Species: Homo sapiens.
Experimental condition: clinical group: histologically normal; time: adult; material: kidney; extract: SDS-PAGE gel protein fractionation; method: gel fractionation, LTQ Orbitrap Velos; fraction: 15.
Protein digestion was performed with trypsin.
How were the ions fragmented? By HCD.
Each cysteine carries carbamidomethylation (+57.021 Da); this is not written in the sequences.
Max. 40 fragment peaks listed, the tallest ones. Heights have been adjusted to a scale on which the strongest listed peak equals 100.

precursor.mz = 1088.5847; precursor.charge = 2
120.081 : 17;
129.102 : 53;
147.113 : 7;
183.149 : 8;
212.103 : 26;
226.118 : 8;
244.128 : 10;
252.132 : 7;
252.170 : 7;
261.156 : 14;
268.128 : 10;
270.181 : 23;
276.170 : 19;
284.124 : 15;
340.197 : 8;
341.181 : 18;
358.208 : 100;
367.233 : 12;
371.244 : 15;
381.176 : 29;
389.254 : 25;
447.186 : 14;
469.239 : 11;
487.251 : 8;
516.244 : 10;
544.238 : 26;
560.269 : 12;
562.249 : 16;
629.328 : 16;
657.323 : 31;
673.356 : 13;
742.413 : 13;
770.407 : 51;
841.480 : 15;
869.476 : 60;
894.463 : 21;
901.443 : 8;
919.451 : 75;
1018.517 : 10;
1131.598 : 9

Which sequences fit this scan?
FKLPPGEYILVPSTFEPNK
Certainty: 0.99
Next best: n/a

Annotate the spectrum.
mz,ion
120.081,immonium F
129.102,y1-H2O
147.113,y1
212.103,int PN
244.128,y2-NH3
252.132,int PPG
261.156,y2
276.170,b2
284.124,int PGE
340.197,y3-H2O
341.181,y3-NH3
358.208,y3
371.244,b3-H2O
381.176,int PPGE
389.254,b3
447.186,int PGEY
469.239,y4-H2O
487.251,y4
544.238,int PPGEY
560.269,int PGEYI
562.249,int PSTFE
657.323,int PPGEYI
673.356,int PGEYIL
894.463,y16 2+
901.443,y8-H2O
919.451,y8
1018.517,y9
1131.598,y10

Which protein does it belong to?
Calpain-2 catalytic subunit (CAPN2, P17655), residues 475 to 493.

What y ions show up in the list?
y1, y2, y3, y4, y8, y9, y10 and y16.

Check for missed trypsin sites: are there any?
1 (after K2).